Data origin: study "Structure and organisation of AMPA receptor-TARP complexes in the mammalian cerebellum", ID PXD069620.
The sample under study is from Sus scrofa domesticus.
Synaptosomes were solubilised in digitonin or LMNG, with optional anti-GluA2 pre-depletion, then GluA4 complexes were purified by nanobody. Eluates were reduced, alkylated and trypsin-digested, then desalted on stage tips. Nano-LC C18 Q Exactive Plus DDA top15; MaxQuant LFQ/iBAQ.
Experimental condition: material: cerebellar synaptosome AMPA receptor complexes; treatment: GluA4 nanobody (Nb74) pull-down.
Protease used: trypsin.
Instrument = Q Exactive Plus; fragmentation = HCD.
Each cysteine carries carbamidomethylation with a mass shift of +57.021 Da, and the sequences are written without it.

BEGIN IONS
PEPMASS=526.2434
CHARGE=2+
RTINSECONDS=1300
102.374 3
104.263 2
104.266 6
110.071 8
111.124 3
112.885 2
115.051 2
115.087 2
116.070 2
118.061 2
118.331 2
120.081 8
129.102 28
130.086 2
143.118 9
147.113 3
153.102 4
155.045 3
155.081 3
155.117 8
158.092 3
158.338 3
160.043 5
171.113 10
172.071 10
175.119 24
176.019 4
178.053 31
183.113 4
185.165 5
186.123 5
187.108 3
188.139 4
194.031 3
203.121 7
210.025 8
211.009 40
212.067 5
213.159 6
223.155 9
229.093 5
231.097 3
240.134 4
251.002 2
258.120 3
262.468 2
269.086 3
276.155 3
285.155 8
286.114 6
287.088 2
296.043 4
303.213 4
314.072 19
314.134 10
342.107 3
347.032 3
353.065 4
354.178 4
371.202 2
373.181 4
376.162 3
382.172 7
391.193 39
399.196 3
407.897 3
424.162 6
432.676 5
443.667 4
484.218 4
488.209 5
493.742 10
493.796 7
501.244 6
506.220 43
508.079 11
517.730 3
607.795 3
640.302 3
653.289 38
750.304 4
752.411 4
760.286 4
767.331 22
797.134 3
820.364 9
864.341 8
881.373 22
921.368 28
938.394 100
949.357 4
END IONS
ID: IGNNFDSER
Probability correct: 99%
Competing matches: none in contention
Mods: none; Calculated monoisotopic mass: 1050.4730 Da; Error: -0.8 ppm; Intensity explained: 53%; Bond coverage: 7 of 8; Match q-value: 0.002; Protein: Cerebellin 1 precursor (CBLN1, A8S2B8); Position in protein: 93-101; Taxon: Sus scrofa; Observed mass: 1050.472 Da; Order taken from the database: S7-E8
Fragment assignments: 175.119 -> y1 | 391.193 -> y3 | 506.220 -> y4 | 653.289 -> y5 | 767.331 -> y6 | 881.373 -> y7 | 938.394 -> y8 | 171.113 -> b2 | 285.155 -> b3 | 399.196 -> b4 | 158.092 -> y1-NH3 | 373.181 -> y3-H2O | 488.209 -> y4-H2O | 750.304 -> y6-NH3 | 864.341 -> y7-NH3 | 432.676 -> y7-NH3²⁺ | 921.368 -> y8-NH3 | 153.102 -> b2-H2O | 382.172 -> b4-NH3 | 143.118 -> a2 | 371.202 -> a4 | 517.730 -> prec-NH3²⁺ | 172.071 -> internal GN | 229.093 -> internal NN | 286.114 -> internal GNN | 376.162 -> internal NNF | 120.081 -> immonium F